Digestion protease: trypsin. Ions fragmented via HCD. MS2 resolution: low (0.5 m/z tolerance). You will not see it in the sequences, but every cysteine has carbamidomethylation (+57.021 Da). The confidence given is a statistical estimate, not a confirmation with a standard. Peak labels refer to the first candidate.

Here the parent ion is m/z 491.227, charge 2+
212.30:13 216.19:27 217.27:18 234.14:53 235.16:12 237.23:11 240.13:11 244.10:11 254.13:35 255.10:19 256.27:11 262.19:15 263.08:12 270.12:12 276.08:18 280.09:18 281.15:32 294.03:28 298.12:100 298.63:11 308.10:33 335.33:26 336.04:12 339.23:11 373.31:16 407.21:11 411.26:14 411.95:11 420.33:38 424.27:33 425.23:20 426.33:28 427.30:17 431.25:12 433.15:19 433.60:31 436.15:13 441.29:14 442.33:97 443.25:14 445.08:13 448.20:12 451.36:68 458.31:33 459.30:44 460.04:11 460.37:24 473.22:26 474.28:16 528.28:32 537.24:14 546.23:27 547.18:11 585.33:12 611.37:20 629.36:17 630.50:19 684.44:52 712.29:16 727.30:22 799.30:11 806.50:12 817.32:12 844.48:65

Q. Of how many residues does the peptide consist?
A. The peptide has 8 residues.

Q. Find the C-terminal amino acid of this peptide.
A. K, lysine.

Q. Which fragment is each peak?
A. [(216.19, "y2-H2O"), (234.14, "y2"), (270.12, "a2"), (280.09, "b2-H2O"), (298.12, "b2"), (335.33, "y3"), (436.15, "y4"), (445.08, "b3"), (528.28, "b4-H2O"), (537.24, "y5"), (546.23, "b4"), (547.18, "b4 isotope"), (684.44, "y6"), (844.48, "y7")]

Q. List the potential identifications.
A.
- HCFTTTSK: 0.99